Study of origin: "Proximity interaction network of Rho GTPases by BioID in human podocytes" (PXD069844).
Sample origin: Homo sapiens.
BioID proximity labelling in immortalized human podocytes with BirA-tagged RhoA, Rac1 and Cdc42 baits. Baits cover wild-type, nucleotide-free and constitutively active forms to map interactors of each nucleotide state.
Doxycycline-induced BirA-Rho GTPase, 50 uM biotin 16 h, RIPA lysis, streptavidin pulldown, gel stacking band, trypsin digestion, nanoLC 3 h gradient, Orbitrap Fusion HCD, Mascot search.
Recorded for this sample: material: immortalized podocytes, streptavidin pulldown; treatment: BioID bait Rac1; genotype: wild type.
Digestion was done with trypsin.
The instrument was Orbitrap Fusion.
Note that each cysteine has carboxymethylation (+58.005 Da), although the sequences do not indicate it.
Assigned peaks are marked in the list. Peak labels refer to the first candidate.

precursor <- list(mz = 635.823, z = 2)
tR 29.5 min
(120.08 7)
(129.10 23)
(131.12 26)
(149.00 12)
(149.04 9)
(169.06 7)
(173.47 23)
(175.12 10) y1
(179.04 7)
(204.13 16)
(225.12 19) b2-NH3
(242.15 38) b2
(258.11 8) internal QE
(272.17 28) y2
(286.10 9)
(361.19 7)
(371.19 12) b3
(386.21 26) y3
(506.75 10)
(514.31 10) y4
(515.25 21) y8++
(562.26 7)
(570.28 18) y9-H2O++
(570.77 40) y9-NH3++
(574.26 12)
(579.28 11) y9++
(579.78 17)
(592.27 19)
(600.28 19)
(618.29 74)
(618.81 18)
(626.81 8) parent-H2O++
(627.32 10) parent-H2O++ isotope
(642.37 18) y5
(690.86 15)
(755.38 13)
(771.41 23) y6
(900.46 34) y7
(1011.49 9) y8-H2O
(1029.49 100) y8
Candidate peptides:
1. LQEEEQKNPR	0.99
Molecular formula: C52H87N17O20
Bond coverage: 9 of 9
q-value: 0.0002
Protein's organism: Homo sapiens
Observed mass: 1269.631 Da
Order not fixed by the main ion series: none